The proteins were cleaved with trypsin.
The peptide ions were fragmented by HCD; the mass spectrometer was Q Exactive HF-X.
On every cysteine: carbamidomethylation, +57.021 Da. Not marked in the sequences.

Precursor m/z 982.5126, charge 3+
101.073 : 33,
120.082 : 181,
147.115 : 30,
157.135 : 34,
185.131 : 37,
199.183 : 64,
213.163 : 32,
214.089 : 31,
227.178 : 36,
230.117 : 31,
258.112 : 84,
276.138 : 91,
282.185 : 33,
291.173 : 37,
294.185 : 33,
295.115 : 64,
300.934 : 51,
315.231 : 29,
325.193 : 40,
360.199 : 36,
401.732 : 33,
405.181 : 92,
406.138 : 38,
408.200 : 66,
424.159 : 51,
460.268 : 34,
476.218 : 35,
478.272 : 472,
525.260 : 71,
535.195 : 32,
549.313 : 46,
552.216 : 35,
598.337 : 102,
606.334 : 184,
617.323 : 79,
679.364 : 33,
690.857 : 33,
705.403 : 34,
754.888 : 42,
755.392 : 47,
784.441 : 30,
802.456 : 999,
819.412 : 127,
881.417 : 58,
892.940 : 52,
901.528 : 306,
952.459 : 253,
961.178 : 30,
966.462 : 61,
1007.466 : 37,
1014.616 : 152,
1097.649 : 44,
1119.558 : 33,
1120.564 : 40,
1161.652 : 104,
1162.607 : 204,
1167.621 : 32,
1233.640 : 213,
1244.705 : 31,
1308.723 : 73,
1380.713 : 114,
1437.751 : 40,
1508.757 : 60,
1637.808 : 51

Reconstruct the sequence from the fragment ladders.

For precursor m/z 982.5126 and charge 3+: neutral mass 2944.516 Da.

With water plus a proton (19.018) as the starting point, the y ladder from the C-terminus reads:
y1 147.115: +128.097 = K
y2 294.185: +147.070 = F
y4 478.272: +184.087 = tentatively P + S, order unknown
y5 549.313: +71.041 = A
y6 606.334: +57.021 = G
y7 705.403: +99.069 = V
y8 802.456: +97.053 = P
y9 901.528: +99.072 = V
y10 1014.616: +113.088 = L/I
y11 1161.652: +147.036 = M(+15.99)
y12 1308.723: +147.071 = F
y13 1437.751: +129.028 = E
Delta (MH+ - last y): 1507.77 = an unread stretch

b series read N-terminus first; origin at a proton (1.007):
b2 227.178: +226.171 = tentatively L/I + L/I
b ion 679.364: +452.186 = an unread stretch
b ion 881.417: +202.053 = tentatively D + S, order unknown
b ion 952.459: +71.042 = A
b ion 1162.607: +210.148 = tentatively L/I + P, order unknown
b ion 1233.640: +71.033 = A
b ion 1380.713: +147.073 = F
b ion 1508.757: +128.044 = Q
b ion 1637.808: +129.051 = E

Putting the steps together: <226.171><452.186><202.053>A<210.148>AFQEFM[Oxidation]LVPVGA<184.087>FK. This is not a full sequence. L stands for leucine or isoleucine, which have the same mass.

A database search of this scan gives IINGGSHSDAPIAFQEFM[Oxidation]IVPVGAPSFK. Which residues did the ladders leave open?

- II: calculated 226.168, observed 226.171
- NGGSH: calculated 452.177, observed 452.186
- SD: calculated 202.059, observed 202.053
- PI: calculated 210.137, observed 210.148
- PS: calculated 184.085, observed 184.087
The whole peptide comes to 2944.479 Da, against 2944.516 measured.

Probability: 0.99
Matched peaks:
101.073,immonium Q
120.082,immonium F
147.115,y1
157.135,internal-IA-28
185.131,internal-IA
199.183,a2
213.163,internal-IV
227.178,b2
230.117,internal-QE-28
258.112,internal-QE
276.138,internal-FQ
282.185,internal-API
294.185,y2
295.115,internal-FM[Oxidation]
325.193,internal-PVGA
360.199,internal-M[Oxidation]IV
401.732,y8^2
405.181,internal-FQE
408.200,internal-FM[Oxidation]I
424.159,internal-EFM[Oxidation]
460.268,y4-18
476.218,internal-AFQE
478.272,y4
525.260,b11^2
549.313,y5
552.216,internal-QEFM[Oxidation]
606.334,y6
617.323,b13^2
679.364,b7
690.857,b14^2
705.403,y7
754.888,b15^2
755.392,b15^2 M+1
784.441,y8-18
802.456,y8
819.412,b16^2
881.417,b9
892.940,b17^2
901.528,y9
952.459,b10
961.178,prec-64^3
966.462,b18^2
1014.616,y10
1097.649,y11-64
1161.652,y11
1162.607,b12
1233.640,b13
1308.723,y12
1380.713,b14
1437.751,y13
1508.757,b15
1637.808,b16